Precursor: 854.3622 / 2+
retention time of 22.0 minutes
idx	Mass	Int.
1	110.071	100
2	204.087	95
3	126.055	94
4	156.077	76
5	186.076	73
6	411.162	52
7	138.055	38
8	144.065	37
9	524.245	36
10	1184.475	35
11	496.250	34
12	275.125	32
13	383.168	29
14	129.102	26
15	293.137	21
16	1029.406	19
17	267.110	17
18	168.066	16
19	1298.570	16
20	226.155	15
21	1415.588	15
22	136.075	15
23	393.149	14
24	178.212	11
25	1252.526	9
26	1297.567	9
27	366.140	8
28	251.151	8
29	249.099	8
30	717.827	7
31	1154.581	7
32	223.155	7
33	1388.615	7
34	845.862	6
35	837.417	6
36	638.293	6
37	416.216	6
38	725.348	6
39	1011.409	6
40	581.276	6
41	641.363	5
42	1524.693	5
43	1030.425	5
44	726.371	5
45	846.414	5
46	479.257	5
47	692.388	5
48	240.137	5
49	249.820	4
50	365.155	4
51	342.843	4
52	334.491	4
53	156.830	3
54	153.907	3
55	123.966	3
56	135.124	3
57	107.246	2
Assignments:
156.077: y1
293.137: y2
1184.475: y10
1297.567: y11
717.827: y12^2+
411.162: b4
524.245: b5
581.276: b6
638.293: b7
1252.526: b12
1415.588: b13
275.125: y2-H2O
393.149: b4-H2O
383.168: a4
496.250: a5
845.862: precursor-NH3^2+
110.071: imm(H)
136.075: imm(Y)
Candidate peptides:
* GSEHLGGSYSYNYHH, 99%
Mods: none; Formula: C75H98N22O25; Calculated monoisotopic mass: 1706.7073 Da; Mass error: +1.5 ppm; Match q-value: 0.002; Measured neutral mass: 1706.710 Da

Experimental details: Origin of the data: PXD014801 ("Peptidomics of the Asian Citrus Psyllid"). Sample: Diaphorina citri. No enzymatic digestion preceded the measurement of these peptides. The peptides were measured on Orbitrap Fusion Lumos.